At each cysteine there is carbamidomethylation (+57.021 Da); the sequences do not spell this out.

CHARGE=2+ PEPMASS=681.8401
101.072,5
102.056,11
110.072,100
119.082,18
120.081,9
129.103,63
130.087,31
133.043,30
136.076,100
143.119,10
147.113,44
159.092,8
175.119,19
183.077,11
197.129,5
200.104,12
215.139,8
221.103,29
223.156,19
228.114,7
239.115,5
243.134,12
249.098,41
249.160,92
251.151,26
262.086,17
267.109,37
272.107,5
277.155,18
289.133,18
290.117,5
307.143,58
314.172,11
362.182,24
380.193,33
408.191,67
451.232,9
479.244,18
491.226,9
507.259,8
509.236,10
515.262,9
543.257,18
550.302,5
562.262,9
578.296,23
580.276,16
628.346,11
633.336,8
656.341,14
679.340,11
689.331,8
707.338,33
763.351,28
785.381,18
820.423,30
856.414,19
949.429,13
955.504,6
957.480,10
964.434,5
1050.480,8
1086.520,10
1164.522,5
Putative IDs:
* YIEHLEAVTCK	near certain, 99%
Elemental formula: C60H95N15O19S
Share of listed intensity explained: 81%
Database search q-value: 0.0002
Protein's organism: Homo sapiens
Stretches of unproven order: Y1-I2
Peak assignments: H immonium = 110.07, Y immonium = 136.08, a2 = 249.16, y3 = 408.19, y1-H2O = 129.10, y2 = 307.14, y1 = 147.11, EH-H2O internal = 249.10, EH internal = 267.11, y6 = 707.34, IEH internal = 380.19, y1-NH3 = 130.09, C(cam) immonium = 133.04, y7 = 820.42, HL internal = 251.15, IEH-H2O internal = 362.18, y5 = 578.30, HL-CO internal = 223.16, b7 = 856.41, y8++ = 479.24, y2-H2O = 289.13, b2 = 277.16, b4 = 543.26, b6 = 785.38, TC internal = 262.09, b5 = 656.34, IE internal = 243.13, LEA internal = 314.17, a5 = 628.35, E immonium = 102.06, y8 = 957.48, EHLE internal = 509.24, y9 = 1086.52, HLEA internal = 451.23, a4 = 515.26, y6-H2O = 689.33, y4 = 507.26, IE-CO internal = 215.14, EH-CO internal = 239.12, y2-NH3 = 290.12

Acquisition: organism=Homo sapiens. The protease used was trypsin. Instrument = Q Exactive; fragmentation = HCD.